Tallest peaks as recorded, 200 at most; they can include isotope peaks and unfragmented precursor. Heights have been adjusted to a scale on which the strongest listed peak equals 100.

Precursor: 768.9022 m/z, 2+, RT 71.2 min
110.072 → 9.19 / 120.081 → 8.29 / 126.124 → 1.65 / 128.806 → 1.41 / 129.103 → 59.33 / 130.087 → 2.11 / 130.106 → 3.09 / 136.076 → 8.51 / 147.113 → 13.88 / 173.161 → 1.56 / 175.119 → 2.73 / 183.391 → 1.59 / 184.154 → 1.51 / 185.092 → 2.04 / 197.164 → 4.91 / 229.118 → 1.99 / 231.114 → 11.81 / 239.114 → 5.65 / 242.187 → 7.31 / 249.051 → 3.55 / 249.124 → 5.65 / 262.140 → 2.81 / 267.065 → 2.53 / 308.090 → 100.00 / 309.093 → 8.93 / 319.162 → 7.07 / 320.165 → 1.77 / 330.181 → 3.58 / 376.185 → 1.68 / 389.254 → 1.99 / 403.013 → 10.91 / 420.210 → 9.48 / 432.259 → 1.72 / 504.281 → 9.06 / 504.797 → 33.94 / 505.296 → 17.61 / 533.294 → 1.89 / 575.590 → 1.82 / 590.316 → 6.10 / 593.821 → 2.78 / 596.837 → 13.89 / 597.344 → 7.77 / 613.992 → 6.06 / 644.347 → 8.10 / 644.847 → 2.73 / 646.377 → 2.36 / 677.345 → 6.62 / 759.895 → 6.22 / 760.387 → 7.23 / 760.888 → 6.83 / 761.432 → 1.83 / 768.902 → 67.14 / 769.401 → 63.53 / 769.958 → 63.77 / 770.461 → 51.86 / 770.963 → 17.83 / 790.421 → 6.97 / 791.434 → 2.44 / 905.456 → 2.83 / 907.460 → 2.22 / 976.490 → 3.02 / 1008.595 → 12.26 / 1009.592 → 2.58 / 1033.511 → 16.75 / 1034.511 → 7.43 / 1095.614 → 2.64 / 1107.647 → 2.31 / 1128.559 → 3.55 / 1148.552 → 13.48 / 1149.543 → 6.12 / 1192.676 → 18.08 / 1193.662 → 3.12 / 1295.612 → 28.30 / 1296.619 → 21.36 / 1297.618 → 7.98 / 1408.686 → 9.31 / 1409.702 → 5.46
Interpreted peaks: 147.113 = y1, 262.140 = y2, 319.162 = y3, 420.210 = y4, 533.294 = y5, 590.316 = y6, 677.345 = y7, 790.421 = y8, 905.456 = y9, 976.490 = y10, 1033.511 = y11, 1148.552 = y12, 1295.612 = y13, 1408.686 = y14, 242.187 = b2, 389.254 = b3, 504.281 = b4, 129.103 = y1-H2O, 130.087 = y1-NH3, 759.895 = p-H2O++, 760.387 = p-NH3++, 768.902 = p++, 376.185 = int. IFD, 120.081 = imm F, 130.106 = y1-H2O isotope, 320.165 = y3 isotope, 760.888 = p-NH3++ isotope, 769.401 = p++ isotope, 1034.511 = y11 isotope, 1296.619 = y13 isotope, 1297.618 = y13 2nd isotope
Best hit: KIFDGADLSGITGDK
Confidence: 99%
Chemical formula: C67H109N17O24 | Intensity explained: 46% | Cleavages seen: 14 of 14 | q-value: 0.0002 | Source protein: Blood meal-induced serine protease inhibitor (A0A068EU07) | Neutral mass: 1535.790 Da

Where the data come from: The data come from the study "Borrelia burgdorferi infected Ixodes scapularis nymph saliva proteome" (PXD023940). Sample details: organism: Ixodes scapularis; material: saliva. Enzymatic digestion was performed using trypsin. For these measurements the instrument was Q Exactive.